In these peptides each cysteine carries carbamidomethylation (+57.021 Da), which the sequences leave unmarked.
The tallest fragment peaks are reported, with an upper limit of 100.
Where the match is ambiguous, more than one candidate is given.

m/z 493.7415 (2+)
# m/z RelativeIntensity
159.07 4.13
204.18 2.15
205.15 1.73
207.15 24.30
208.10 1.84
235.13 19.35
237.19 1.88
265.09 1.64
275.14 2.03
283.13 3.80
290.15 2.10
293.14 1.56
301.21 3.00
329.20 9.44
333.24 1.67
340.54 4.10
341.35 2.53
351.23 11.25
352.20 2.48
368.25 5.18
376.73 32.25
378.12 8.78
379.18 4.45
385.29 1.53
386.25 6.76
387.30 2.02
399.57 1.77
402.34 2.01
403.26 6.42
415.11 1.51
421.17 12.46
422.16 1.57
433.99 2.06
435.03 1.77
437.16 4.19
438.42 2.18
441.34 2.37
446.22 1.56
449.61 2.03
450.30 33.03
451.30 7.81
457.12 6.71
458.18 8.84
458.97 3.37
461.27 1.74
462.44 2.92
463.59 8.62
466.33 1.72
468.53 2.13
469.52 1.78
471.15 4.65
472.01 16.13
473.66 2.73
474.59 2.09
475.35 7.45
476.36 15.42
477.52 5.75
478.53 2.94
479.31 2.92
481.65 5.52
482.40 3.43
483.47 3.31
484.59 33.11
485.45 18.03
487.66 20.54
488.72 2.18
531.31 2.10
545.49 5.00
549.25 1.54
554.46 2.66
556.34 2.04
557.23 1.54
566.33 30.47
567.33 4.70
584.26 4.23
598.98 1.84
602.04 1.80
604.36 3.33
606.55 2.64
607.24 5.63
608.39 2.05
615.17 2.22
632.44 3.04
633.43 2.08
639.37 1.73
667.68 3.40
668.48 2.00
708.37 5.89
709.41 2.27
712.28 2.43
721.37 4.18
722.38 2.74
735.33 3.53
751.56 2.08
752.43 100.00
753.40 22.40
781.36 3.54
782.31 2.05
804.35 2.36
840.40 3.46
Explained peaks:
- y2, 275.14
- y4, 566.33
- y5, 752.43
- y5++, 376.73
- y6++, 458.18
- b2, 235.13
- b3, 421.17
- b4, 584.26
- b5, 712.28
- b6, 840.40
- y3-NH3, 386.25
- y5-NH3, 735.33
- a2, 207.15
- p-H2O++, 484.59
- Imm-W, 159.07
- y3-NH3 iso1, 387.30
- b3 iso1, 422.16
- y4 iso1, 567.33
- y5 iso1, 753.40
ID: AYWYQQK (secure, 99%)
Modified residues: none; Molecular formula: C48H63N11O12; Precursor mass error: +2.7 ppm; Explained intensity: 47%; Cleavages seen: 6 of 6; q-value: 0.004; Neutral mass: 985.468 Da

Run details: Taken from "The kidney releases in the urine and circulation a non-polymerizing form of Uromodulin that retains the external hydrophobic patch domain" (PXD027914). The origin of the sample is Homo sapiens. Experimental condition: method: Orbitrap Fusion Lumos, trypsin digest, CID. Protein cleavage by trypsin. Precursors were fragmented using CID. Fragment m/z values are accurate only to about 0.5.